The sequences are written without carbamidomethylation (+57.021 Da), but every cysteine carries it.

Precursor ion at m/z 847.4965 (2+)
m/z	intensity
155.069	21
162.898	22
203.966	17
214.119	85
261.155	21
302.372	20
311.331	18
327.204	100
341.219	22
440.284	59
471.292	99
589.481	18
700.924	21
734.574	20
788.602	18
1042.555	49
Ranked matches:
- VNLLVLGGSLGAEPLNK (prob. 90%)
Molecular formula: C76H132N20O23 | Explained intensity: 71% | Cleavages seen: 6 of 16 | Measured neutral mass: 1692.978 Da
Interpreted peaks:
327.204  b3
471.292  y4
214.119  b2
440.284  b4
1042.555  y11
341.219  int. NLL
261.155  y2

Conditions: Proteolysis was carried out with trypsin. Source instrument: Orbitrap Fusion. Note that fragments of known charge are reported as if singly charged.